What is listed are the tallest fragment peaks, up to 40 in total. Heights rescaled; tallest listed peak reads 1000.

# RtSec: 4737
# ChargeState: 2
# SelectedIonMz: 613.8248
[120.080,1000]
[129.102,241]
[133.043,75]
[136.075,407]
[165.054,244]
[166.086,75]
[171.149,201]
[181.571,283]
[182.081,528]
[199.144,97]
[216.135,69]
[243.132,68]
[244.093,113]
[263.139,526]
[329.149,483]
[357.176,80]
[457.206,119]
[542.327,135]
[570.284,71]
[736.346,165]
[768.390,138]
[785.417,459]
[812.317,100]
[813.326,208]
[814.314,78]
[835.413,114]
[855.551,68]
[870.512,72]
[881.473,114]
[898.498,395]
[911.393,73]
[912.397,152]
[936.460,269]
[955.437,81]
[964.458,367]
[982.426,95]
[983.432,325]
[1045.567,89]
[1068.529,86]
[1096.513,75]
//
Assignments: y1 +Y = 182.081; y2 +F = 329.149; b2 +SK = 216.135; b5 +INV = 542.327; b7 +NE = 785.417; b8 +I = 898.498; b9 +F = 1045.567; b7-NH3 = 768.390; b8-NH3 = 881.473; internal EI = 243.132; internal NE = 244.093; internal NEI = 357.176; internal NVNE = 457.206; F immonium = 120.080; Y immonium = 136.075
ID: SKINVNEIFY (99%)
PTMs: none; Theoretical neutral mass: 1225.6343 Da; Bond coverage: 5 of 9; Peptide ends: one end was not made by the enzyme

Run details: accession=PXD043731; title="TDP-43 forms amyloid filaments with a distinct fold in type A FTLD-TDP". Sample species: Homo sapiens. enzyme=chymotrypsin. Setup: Orbitrap Eclipse, HCD.